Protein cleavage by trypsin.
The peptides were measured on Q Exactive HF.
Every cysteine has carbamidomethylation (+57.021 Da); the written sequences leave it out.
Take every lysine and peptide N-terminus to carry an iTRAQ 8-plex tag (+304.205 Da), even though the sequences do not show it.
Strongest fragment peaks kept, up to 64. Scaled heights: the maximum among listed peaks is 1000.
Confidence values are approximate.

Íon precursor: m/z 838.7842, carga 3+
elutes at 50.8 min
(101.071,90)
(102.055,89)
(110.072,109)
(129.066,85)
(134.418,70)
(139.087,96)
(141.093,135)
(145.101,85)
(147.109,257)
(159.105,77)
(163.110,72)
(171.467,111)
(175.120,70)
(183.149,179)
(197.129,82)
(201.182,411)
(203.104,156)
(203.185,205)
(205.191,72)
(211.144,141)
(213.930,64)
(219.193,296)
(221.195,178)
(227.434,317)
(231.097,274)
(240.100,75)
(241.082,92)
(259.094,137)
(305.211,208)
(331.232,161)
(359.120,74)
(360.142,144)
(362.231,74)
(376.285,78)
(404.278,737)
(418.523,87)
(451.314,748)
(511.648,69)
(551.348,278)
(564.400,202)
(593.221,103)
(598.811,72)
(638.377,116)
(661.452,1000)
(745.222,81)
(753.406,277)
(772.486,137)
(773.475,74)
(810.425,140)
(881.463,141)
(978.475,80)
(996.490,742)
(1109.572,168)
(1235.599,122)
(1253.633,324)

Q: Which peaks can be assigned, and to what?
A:
451.314  y1+
564.400  y2+
661.452  y3+
331.232  y3++
404.278  b1+
551.348  b2+
638.377  b3+
753.406  b4+
810.425  b5+
881.463  b6+
996.490  b7+
1109.572  b8+
1253.633  b10+
772.486  y4-NH3+
978.475  b7-H2O+
376.285  a1+
129.066  GA internal
183.149  PL-CO internal
203.104  TE-CO internal
211.144  PL internal
231.097  TE internal
359.120  N[Deamidated]GAD internal
101.071  imm Q
102.055  imm E
305.211  cleaved tag

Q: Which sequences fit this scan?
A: VFSN[Deamidated]GADLSGITEEQPLK
Estimated probability: 99%